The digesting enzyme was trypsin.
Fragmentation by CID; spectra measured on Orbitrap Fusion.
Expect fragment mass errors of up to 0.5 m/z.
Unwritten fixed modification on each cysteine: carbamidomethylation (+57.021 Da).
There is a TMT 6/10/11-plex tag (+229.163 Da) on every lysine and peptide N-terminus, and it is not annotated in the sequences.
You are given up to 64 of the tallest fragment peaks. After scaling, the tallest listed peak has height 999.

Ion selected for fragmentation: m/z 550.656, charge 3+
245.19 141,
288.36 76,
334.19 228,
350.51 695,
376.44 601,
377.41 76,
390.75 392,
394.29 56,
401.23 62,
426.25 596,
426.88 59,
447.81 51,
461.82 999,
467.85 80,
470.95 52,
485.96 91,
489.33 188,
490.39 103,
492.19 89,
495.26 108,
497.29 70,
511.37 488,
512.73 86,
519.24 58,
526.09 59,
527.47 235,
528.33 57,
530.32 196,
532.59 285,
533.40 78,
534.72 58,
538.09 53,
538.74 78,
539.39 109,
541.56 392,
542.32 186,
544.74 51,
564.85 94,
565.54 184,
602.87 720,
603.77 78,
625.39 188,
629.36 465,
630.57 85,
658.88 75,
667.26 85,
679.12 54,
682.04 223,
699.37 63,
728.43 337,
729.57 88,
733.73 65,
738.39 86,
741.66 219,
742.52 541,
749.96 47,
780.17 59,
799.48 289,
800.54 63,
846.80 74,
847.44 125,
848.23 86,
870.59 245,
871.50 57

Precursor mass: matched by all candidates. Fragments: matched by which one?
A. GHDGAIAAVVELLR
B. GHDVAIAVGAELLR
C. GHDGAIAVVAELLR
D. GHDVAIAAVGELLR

It's A: GHDGAIAAVVELLR.

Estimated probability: 0.99
Fragment assignments: 334.19 [b5 2+], 390.75 [b6 2+], 401.23 [y3], 426.25 [b7 2+], 461.82 [b8 2+], 492.19 [y9 2+], 511.37 [b9 2+], 530.32 [y4], 539.39 [b3], 625.39 [b11 2+], 629.36 [y5], 667.26 [b5], 682.04 [b12 2+], 728.43 [y6], 729.57 [y6 13C], 738.39 [b13 2+], 799.48 [y7], 800.54 [y7 13C], 870.59 [y8], 871.50 [y8 13C]